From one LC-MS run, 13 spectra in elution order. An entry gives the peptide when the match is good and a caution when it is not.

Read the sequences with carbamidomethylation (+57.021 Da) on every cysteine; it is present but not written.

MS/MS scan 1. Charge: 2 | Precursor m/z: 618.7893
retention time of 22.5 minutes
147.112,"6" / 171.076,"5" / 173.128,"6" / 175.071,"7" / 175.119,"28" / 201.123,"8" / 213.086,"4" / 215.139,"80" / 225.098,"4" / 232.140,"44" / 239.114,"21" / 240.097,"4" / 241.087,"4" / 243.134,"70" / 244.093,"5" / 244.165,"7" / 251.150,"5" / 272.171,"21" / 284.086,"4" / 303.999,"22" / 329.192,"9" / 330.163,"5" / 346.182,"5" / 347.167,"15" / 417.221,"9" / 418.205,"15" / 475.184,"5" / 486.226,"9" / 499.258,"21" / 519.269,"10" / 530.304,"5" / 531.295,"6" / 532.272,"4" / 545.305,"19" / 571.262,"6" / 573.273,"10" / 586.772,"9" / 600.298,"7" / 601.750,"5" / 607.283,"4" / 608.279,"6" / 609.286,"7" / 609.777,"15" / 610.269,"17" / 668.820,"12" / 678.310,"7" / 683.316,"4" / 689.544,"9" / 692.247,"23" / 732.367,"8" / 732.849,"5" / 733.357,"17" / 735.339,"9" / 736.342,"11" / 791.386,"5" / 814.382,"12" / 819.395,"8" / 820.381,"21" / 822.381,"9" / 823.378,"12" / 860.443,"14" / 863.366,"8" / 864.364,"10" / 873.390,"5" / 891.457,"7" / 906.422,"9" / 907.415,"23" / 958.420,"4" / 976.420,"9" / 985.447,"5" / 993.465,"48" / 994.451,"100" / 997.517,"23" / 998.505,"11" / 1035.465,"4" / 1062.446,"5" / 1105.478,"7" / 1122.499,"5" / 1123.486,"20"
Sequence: IESSSDSLAN(deam)GR
Chance of being right: 98%
Ion assignments: y1 +R 175.12, y2 +G 232.14, y3 +N(deam) 347.17, y4 +A 418.21, y8 820.38, y9 +S 907.42, y10 +S 994.45, y11 +E 1123.49, b2 +IE 243.13, b3 +S 330.16, y11-H2O 1105.48, a2 215.14, internal SL-CO 173.13, internal SS 175.07, internal SL 201.12, internal AN(deam)G 244.09

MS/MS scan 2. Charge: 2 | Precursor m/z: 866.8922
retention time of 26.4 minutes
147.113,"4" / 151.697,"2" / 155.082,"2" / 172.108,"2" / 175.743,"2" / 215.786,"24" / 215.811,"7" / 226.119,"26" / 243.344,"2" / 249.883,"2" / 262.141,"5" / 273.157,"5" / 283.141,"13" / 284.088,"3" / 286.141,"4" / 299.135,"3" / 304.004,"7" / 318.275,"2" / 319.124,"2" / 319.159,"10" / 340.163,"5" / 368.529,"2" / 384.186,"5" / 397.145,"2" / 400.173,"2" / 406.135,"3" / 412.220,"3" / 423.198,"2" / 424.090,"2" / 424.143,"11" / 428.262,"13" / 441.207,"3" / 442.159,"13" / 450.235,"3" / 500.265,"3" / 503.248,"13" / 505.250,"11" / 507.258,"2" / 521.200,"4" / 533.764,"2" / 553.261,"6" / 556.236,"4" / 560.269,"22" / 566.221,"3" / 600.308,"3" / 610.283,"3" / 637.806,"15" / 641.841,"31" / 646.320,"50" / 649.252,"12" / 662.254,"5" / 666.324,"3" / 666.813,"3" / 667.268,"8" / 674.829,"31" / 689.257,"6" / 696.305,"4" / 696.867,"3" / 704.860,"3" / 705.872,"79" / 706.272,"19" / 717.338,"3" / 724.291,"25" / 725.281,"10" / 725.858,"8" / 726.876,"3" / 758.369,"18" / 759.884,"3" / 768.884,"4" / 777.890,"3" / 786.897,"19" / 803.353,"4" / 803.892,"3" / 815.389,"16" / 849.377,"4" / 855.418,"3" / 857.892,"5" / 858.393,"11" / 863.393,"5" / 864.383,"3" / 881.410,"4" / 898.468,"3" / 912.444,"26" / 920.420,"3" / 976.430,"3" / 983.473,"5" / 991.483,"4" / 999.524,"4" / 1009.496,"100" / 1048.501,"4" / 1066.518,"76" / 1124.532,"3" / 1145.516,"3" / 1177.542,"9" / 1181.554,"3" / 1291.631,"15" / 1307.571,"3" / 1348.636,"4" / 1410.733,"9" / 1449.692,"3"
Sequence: N(-nh3)GETGPQGPPGPTGPSGDK
Chance of being right: 70%
Ion assignments: y1 +K 147.11, y2 +D 262.14, y3 +G 319.16, y5 +PS 503.25, y6 +G 560.27, y8 +PT 758.37, y9 +G 815.39, y10 +P 912.44, y11 +P 1009.50, y11++ 505.25, y12 +G 1066.52, y12++ 533.76, y14 +PQ 1291.63, y14++ 646.32, y15++ +G 674.83, y16 +T 1449.69, b3 +N(-nh3)GE 284.09, b5 +TG 442.16, b7 +PQ 667.27, b8 +G 724.29, y11-H2O 991.48, y12-H2O 1048.50, y13-NH3 1177.54, y14-NH3++ 637.81, b5-H2O 424.14, b6-H2O 521.20, precursor-H2O++ 857.89, internal GP 155.08, internal PQ 226.12, internal GPQ 283.14, internal GPSG 299.14, internal GPQG 340.16, internal TGPQ 384.19, internal PPGPT 450.24, internal PPGPTG 507.26

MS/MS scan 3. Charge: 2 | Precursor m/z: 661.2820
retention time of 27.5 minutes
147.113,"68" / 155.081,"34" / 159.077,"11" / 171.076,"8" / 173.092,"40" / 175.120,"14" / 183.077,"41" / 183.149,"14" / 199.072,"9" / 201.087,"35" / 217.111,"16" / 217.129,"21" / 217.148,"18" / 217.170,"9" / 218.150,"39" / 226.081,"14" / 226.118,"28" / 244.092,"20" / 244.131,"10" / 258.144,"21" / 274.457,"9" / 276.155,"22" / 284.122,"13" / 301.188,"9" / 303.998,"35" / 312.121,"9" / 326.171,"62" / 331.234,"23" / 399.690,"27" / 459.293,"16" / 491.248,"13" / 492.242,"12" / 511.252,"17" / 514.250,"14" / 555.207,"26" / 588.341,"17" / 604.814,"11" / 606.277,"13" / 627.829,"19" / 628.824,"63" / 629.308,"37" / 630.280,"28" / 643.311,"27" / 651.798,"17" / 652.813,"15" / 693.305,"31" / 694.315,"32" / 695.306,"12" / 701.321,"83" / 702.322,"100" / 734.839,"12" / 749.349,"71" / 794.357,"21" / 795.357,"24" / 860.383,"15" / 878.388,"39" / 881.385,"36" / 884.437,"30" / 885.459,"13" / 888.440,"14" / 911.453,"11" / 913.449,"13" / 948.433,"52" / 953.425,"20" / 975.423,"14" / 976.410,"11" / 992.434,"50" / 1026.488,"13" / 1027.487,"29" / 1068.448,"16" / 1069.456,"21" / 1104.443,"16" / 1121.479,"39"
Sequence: EAENECEQ(deam)LAK
Chance of being right: 70%
Ion assignments: y1 +K 147.11, y2 +A 218.15, y3 +L 331.23, y6 +CEQ(deam) 749.35, y7 +E 878.39, y8 +N 992.43, y9 +E 1121.48, b2 +EA 201.09, y7-H2O 860.38, y9-NH3 1104.44, b2-H2O 183.08, b3-H2O 312.12, b5-H2O 555.21, a2 173.09

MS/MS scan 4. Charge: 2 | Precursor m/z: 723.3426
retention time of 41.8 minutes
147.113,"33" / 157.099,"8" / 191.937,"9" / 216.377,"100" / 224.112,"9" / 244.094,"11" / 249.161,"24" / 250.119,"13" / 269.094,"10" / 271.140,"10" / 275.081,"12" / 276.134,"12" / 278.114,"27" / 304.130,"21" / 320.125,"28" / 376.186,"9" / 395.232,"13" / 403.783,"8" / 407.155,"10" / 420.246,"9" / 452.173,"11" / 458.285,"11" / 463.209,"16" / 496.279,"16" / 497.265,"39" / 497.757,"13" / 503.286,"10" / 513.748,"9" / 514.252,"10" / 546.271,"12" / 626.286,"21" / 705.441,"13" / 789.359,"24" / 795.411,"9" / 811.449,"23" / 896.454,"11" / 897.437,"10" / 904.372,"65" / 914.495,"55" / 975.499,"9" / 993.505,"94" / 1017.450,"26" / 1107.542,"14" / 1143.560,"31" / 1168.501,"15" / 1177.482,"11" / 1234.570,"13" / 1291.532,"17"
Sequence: SSYNPTNNFSSVK with an M+1 precursor
Chance of being right: 99%
Ion assignments: y1 +K 147.11, y4 +SSV 420.25, y7 +NNF 795.41, y8 +T 896.45, y9 +P 993.51, y10 +N 1107.54, b4 452.17, y9-H2O 975.50, b3-H2O 320.13

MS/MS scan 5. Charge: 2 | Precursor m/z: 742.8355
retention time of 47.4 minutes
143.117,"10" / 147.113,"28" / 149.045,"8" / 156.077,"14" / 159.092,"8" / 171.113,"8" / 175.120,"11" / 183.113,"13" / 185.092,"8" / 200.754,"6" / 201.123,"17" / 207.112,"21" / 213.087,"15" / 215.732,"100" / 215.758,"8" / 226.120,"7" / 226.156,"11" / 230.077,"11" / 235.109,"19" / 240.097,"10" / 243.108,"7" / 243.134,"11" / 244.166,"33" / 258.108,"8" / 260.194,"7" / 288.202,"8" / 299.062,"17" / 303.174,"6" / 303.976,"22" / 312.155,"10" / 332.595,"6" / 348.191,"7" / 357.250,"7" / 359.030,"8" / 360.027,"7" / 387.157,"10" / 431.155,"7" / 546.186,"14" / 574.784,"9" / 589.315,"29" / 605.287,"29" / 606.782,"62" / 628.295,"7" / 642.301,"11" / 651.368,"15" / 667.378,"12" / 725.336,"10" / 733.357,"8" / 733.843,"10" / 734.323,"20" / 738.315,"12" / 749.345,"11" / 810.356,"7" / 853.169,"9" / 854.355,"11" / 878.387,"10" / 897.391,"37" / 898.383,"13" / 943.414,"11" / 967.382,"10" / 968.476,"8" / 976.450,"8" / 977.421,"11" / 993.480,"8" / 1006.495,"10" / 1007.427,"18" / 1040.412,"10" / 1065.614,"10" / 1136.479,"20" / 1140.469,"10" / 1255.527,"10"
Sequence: AYLEEECP(ox)GMLR with an M+1 precursor
Chance of being right: 80%
Other contenders: AYLEEECPGM(ox)LR with an M+1 precursor - 15%
Ion assignments (first sequence): y1 +R 175.12, y2 +L 288.20, y5 +P(ox)GM 589.32, y6 +C 749.35, y7 +E 878.39, y8 +E 1007.43, y9 +E 1136.48, b2 +AY 235.11, b3 +L 348.19, a2 207.11

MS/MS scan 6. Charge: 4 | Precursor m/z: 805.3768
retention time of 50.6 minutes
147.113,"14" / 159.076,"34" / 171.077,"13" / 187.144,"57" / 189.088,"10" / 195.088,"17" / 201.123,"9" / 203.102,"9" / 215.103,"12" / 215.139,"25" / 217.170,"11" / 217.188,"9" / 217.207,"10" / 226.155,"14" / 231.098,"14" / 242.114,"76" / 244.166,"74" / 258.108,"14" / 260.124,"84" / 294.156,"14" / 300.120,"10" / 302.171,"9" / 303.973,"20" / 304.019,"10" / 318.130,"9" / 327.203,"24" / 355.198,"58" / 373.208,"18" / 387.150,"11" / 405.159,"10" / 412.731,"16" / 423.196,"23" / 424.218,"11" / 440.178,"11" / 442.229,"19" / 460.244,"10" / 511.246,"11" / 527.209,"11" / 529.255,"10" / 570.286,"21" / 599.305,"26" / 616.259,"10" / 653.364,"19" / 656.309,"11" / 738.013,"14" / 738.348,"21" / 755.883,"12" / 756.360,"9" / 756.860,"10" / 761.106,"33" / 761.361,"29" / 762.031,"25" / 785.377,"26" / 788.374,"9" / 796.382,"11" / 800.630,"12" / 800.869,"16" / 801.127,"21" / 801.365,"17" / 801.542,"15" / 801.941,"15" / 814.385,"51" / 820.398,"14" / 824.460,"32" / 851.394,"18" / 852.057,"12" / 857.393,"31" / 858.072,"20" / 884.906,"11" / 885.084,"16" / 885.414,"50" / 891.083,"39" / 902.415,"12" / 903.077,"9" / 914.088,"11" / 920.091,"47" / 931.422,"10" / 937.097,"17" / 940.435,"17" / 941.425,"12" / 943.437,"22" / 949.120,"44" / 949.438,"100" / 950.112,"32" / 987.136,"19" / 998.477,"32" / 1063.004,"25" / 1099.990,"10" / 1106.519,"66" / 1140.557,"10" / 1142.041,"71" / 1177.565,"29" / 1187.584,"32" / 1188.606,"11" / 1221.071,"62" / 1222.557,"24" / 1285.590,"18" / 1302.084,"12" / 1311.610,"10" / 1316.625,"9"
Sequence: SATLSSTESAASEVQEEAKGN(deam)GEEPKPEEPK with an M+1 precursor
Chance of being right: 90%
Ion assignments: y1 +K 147.11, y2 +P 244.17, y5 +PEE 599.31, y7 +PK 824.46, y7++ 412.73, y10++ +GEE 570.29, y12 +GN(deam) 1311.61, y12++ 656.31, y14++ +AK 755.88, y15++ +E 820.40, y16++ +E 884.91, y18++ +VQ 998.48, y19++ +E 1063.00, y20++ +S 1106.52, y20+++ 738.01, y21++ +A 1142.04, y22++ +A 1177.57, y22+++ 785.38, y23++ +S 1221.07, y23+++ 814.39, y24++ +E 1285.59, y24+++ 857.39, y25+++ +T 891.08, y26+++ +S 920.09, b2 +SA 159.08, b3 +T 260.12, b4 +L 373.21, b5 +S 460.24, b13 1222.56, y2-H2O 226.16, y17-NH3++ 940.44, b3-H2O 242.11, b4-H2O 355.20, b5-H2O 442.23, b6-H2O 529.26, precursor-H2O++++ 800.63, precursor-NH3++++ 800.87, internal ST-H2O 171.08, internal TL-CO 187.14, internal ST 189.09, internal LS 201.12, internal TE-CO 203.10, internal TL 215.14, internal TE 231.10, internal QE 258.11, internal STE-H2O 300.12, internal TLS 302.17, internal STE 318.13, internal QEE 387.15, y20+++ M+1 738.35, precursor-NH3++++ M+1 801.13, y16++ M+1 885.41

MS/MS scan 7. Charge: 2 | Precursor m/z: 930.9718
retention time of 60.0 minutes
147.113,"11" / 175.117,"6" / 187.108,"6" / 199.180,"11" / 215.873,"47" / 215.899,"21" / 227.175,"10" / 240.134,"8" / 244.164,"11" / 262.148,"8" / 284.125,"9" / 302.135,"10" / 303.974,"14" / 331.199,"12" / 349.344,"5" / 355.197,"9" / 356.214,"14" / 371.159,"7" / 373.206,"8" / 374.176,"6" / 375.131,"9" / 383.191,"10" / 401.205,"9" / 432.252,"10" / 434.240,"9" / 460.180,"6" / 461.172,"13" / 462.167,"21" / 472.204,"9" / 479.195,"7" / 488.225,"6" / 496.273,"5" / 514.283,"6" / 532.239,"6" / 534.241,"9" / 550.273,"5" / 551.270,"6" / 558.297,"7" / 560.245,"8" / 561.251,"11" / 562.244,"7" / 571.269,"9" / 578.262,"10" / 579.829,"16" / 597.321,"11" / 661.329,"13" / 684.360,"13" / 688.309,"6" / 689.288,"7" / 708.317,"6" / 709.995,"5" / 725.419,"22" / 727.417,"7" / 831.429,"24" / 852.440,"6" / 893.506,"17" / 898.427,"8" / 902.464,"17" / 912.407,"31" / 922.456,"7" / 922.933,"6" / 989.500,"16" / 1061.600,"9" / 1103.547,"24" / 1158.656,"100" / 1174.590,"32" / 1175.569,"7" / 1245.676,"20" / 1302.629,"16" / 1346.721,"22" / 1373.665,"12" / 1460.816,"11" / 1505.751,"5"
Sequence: ILEMAQANSAGINDAVSR with an M+1 precursor
Chance of being right: 99%
Ion assignments: y1 +R 175.12, y2 +S 262.15, y4 +AV 432.25, y6 +ND 661.33, y8 +GI 831.43, y9 +A 902.46, y10 +S 989.50, y11 +N 1103.55, y12 +A 1174.59, y13 +Q 1302.63, y14 +A 1373.67, b2 +IL 227.18, b3 +E 356.21, b5 +MA 558.30, a2 199.18, internal LEM 374.18, internal EMAQ 460.18

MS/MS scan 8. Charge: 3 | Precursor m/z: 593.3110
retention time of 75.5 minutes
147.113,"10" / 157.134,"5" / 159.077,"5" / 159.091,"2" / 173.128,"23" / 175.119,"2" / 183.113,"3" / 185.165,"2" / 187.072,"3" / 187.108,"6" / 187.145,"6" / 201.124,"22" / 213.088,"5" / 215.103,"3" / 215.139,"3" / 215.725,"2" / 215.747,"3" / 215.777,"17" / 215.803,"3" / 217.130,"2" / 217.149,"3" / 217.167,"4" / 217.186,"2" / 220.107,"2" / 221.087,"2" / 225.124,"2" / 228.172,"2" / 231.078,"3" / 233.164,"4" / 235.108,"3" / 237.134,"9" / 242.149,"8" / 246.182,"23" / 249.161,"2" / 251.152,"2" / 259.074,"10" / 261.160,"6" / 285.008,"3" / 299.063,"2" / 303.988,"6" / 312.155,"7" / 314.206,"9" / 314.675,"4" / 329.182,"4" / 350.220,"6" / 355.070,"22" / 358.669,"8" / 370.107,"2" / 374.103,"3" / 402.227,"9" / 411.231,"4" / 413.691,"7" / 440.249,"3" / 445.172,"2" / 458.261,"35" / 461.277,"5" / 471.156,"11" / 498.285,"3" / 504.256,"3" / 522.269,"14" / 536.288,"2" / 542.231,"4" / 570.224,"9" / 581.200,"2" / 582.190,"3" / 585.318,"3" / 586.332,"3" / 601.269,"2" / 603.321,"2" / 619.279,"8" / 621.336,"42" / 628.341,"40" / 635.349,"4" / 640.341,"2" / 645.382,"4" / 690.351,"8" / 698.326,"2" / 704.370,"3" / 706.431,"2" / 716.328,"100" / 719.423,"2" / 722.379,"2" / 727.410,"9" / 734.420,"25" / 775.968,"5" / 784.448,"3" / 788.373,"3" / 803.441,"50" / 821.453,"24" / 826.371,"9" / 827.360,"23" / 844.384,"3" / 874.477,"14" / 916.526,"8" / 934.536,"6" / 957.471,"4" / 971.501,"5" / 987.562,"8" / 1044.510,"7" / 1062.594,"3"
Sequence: no peptide assigned

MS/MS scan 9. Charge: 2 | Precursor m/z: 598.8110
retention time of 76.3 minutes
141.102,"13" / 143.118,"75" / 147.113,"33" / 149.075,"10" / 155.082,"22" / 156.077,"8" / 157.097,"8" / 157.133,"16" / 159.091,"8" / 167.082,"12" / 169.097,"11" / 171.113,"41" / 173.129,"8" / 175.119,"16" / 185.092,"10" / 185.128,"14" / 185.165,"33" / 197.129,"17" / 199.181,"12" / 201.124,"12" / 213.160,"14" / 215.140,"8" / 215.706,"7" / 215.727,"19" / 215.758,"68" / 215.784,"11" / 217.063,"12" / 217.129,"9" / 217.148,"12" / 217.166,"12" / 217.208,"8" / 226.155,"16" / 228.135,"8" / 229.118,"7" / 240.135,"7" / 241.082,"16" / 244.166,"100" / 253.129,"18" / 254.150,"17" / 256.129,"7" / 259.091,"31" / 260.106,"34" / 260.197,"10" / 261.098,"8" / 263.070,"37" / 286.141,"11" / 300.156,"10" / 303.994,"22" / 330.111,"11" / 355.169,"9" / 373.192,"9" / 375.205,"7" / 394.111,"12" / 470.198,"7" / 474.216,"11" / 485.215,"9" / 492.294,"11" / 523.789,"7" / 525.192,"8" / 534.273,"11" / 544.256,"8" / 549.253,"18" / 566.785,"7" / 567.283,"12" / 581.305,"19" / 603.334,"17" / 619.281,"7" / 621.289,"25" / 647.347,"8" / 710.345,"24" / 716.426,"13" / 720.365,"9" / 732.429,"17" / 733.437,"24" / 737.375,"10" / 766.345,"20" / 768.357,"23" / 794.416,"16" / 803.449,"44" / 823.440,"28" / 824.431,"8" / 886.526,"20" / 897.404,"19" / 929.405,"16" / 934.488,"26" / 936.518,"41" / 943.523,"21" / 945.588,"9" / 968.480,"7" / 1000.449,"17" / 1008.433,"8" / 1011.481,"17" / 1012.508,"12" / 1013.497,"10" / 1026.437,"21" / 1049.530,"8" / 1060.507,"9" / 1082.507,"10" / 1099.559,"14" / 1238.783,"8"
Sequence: MQLLETAFSR with an M+1 precursor
Chance of being right: 80%
Ion assignments: y1 +R 175.12, y5 581.31, y6 +E 710.35, y7 +L 823.44, y8 +L 936.52, b2 +MQ 260.11, b3 +L 373.19, b8 934.49, y9-H2O++ 523.79

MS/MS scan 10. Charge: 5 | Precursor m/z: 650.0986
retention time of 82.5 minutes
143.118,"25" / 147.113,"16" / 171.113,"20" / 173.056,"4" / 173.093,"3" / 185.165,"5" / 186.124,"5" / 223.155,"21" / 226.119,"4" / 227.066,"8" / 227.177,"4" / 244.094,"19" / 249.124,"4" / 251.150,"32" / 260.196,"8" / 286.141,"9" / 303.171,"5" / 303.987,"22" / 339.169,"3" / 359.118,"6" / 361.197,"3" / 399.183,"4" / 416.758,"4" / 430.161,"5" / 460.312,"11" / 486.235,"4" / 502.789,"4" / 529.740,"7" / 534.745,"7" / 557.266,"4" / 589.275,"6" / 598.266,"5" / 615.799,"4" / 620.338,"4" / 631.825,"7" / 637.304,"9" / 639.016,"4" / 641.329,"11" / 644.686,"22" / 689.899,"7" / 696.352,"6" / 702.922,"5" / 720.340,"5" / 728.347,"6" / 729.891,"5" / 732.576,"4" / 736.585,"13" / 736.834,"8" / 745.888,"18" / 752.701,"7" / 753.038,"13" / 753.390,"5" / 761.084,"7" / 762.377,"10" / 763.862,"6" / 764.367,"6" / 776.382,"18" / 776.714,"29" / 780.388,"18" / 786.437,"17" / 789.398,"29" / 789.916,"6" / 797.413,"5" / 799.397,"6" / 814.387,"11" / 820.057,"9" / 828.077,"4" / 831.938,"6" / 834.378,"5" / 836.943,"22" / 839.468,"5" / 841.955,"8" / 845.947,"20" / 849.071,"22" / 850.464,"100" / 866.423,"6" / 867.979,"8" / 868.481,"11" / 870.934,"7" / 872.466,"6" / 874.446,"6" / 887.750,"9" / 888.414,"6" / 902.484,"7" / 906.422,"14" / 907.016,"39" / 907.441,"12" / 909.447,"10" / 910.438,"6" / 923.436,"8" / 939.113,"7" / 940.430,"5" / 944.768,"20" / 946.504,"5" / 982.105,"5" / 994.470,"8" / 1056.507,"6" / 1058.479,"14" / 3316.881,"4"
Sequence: VADQDGDSMATREELTAFLHPEEFPHM(ox)R with an M+1 precursor
Chance of being right: 60%
Other contenders: VADQDGDSMATREELTAFLHP(ox)EEFPHMR with an M+1 precursor - 15%; VADQDGDSMATREELTAFLHPEEFP(ox)HMR with an M+1 precursor - 15%
Ion assignments (first sequence): y8 1058.48, y8++ 529.74, y9++ +H 598.27, y9+++ 399.18, y11++ +FL 728.35, y12++ +A 763.86, y13++ +T 814.39, y14++ +L 870.93, y18+++ 752.70, y19+++ +A 776.38, y20+++ +M 820.06, y21+++ +S 849.07, y23+++ +GD 906.42, y24+++ +D 944.77, b2 +VA 171.11, b3 +D 286.14, y8-CH4SO 994.47, y11-CH4SO++ 696.35, a2 143.12, y18+++ M+1 753.04, y12++ M+1 764.37, y19+++ M+1 776.71

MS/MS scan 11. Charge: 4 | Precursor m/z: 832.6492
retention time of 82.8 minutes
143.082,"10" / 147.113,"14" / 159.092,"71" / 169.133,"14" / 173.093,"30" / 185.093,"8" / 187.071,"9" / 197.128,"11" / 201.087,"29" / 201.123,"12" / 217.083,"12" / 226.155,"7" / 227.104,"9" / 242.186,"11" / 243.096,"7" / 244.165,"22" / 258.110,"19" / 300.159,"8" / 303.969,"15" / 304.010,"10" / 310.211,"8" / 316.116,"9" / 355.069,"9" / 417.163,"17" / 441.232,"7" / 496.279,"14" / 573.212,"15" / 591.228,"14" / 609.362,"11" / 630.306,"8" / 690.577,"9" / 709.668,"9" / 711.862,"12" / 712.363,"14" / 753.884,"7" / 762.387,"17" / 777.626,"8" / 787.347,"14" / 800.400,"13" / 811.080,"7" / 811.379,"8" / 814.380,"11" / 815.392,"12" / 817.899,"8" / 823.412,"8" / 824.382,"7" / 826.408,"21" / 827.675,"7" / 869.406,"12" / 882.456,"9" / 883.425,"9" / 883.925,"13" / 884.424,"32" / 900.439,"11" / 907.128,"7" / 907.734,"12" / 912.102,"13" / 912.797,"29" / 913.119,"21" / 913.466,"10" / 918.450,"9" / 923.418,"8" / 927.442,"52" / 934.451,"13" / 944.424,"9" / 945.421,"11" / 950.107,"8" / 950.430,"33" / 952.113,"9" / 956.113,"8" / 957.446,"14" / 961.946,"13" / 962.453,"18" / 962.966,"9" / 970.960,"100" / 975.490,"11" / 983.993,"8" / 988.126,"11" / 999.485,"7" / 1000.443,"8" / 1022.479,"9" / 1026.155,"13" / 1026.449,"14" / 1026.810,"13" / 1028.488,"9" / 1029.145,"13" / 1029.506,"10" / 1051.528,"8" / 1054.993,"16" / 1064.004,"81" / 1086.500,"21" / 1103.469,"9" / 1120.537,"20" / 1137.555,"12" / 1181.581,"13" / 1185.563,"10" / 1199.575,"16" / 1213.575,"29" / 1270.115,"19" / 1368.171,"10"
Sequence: AEDTSSPVIGELWSSDQTGEVSHIGHTGGFPK with an M+2 precursor
Chance of being right: 99%
Ion assignments: y1 +K 147.11, y2 +P 244.17, y8 800.40, y14++ 711.86, y15++ +T 762.39, y16++ +Q 826.41, y17++ +D 883.93, y18++ +S 927.44, y19++ +S 970.96, y20++ +W 1064.00, y20+++ 709.67, y21++ +L 1120.54, y23++ +GE 1213.58, y24++ +I 1270.12, y26++ +PV 1368.17, b2 +AE 201.09, b3 +D 316.12, b4 +T 417.16, b6 +SS 591.23, b8 +PV 787.35, b9 +I 900.44, b10 +G 957.45, b11 +E 1086.50, b12 +L 1199.58, y2-H2O 226.16, y15-NH3++ 753.88, y16-NH3++ 817.90, y18-H2O++ 918.45, y19-H2O++ 961.95, y19-NH3++ 962.45, y20-H2O++ 1054.99, b6-H2O 573.21, b12-H2O 1181.58, a2 173.09, internal PV-CO 169.13, internal SP 185.09, internal GE 187.07, internal PV 197.13, internal DT 217.08, internal PVI 310.21, internal PVIGE 496.28, internal PVIGEL 609.36, immonium W 159.09, y14++ M+1 712.36, y17++ M+1 884.42

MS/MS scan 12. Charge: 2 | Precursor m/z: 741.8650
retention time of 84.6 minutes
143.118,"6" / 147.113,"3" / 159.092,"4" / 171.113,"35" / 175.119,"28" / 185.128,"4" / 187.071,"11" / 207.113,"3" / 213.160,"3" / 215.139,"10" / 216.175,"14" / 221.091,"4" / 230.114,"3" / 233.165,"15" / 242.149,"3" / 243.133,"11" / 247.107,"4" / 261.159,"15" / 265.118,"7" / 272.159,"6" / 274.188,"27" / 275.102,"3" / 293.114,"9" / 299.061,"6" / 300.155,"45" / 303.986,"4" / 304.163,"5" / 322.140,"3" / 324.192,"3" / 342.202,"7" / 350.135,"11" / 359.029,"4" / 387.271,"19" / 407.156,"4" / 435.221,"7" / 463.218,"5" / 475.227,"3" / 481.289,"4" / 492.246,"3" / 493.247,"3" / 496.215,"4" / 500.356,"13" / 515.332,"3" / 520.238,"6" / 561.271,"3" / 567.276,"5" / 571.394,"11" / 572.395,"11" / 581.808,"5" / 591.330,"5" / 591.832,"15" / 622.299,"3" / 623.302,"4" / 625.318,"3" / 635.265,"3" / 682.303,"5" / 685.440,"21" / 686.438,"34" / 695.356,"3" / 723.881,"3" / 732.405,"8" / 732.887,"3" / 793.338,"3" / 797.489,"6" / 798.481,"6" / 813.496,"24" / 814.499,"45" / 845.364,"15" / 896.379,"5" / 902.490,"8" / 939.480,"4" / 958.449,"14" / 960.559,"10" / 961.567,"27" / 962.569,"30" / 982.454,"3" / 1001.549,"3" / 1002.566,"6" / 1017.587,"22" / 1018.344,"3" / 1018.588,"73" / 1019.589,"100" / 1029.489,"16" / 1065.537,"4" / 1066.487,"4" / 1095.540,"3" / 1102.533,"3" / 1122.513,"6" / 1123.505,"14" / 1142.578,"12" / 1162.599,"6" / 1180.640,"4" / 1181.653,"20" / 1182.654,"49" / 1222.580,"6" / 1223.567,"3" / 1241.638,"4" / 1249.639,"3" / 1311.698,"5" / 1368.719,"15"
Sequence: LFVGGLNFN(deam)TDER
Chance of being right: 80%
Other contenders: LFVGGLN(deam)FNTDER - 5%
Ion assignments (first sequence): y1 +R 175.12, y2 +E 304.16, y4 +TD 520.24, y5 +N(deam) 635.27, y7 +NF 896.38, y9 +GL 1066.49, y10 +G 1123.51, y11 +V 1222.58, b2 +LF 261.16, a2 233.17

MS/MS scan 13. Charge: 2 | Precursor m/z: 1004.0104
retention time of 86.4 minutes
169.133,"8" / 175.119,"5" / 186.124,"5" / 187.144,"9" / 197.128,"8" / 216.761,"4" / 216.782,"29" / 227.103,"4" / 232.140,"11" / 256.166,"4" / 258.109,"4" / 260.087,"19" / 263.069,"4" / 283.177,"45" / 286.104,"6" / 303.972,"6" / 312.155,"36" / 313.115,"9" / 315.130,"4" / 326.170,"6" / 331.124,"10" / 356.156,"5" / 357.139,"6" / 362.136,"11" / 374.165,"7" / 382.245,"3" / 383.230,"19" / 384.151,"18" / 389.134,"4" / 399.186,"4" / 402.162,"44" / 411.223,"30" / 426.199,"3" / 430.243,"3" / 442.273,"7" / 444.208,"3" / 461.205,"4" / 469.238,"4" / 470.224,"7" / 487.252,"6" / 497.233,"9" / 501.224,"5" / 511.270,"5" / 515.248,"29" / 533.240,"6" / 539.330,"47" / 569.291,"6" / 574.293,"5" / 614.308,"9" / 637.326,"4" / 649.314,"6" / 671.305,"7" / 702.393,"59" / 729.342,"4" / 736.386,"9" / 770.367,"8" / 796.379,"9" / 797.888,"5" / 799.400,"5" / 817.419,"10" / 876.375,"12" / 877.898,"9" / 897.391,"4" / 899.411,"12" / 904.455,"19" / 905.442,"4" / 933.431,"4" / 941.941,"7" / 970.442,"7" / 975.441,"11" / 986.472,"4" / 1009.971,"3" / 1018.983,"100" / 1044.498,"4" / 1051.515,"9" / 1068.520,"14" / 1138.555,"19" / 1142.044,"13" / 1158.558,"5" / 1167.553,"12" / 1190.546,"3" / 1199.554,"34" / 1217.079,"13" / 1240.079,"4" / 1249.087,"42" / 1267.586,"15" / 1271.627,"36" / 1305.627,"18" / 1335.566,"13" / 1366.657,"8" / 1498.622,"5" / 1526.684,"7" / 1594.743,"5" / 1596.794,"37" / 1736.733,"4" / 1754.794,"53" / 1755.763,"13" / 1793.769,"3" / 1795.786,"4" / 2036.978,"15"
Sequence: unassigned

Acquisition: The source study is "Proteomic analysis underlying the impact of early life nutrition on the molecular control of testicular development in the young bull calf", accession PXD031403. Species of origin: Bos taurus. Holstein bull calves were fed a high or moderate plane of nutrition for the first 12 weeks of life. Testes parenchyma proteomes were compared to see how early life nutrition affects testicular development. Recorded for this sample: material: testes parenchyma. Peptides were produced with trypsin as the protease. Spectra were acquired by HCD fragmentation; the instrument was Q Exactive.